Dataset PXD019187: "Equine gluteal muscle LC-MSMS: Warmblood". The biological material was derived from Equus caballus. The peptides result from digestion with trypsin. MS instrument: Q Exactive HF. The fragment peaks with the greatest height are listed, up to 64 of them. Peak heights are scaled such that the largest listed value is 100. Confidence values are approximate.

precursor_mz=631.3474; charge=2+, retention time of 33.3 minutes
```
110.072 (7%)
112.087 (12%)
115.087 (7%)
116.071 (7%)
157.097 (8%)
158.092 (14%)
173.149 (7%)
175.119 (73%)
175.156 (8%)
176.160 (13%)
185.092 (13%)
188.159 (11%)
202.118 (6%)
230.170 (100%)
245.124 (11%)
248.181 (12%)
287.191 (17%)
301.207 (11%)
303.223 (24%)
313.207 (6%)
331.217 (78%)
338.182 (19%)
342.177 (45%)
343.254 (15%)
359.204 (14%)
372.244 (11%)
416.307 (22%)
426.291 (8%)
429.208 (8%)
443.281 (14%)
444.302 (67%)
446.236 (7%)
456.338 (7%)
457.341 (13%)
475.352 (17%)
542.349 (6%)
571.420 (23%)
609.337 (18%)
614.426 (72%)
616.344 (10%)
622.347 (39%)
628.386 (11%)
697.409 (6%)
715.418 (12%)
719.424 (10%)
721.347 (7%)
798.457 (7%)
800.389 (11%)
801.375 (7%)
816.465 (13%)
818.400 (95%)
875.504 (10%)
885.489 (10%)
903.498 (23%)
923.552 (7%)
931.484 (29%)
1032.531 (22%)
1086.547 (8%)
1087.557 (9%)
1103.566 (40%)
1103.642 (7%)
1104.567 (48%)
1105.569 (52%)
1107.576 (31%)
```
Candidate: (+229.16)-TLPSSTSPSR
Confidence: near certain
Next best: none close
Precursor mass error: -5.9 ppm | Share of listed intensity explained: 58% | From protein: Zinc finger AN1-type containing 2B (ZFAND2B, A0A3Q2LGQ7) | Residues: 167-176 | Taxon: Equus caballus
Interpreted peaks:
y1: 175.12
y3: 359.20
y4: 446.24
y7: 721.35
y8: 818.40
y9: 931.48
b1: 331.22
b2: 444.30
b4: 628.39
b5: 715.42
b6: 816.47
b7: 903.50
y1-NH3: 158.09
y2-NH3: 245.12
y3-NH3: 342.18
y4-NH3: 429.21
y8-H2O: 800.39
y8-NH3: 801.38
b2-H2O: 426.29
b5-H2O: 697.41
b6-H2O: 798.46
b7-H2O: 885.49
a1: 303.22
a2: 416.31
a7: 875.50
parent-H2O²⁺: 622.35
internal PS-CO: 157.10
internal PS: 185.09
R-NH3 immonium: 112.09
cleaved tag: 230.17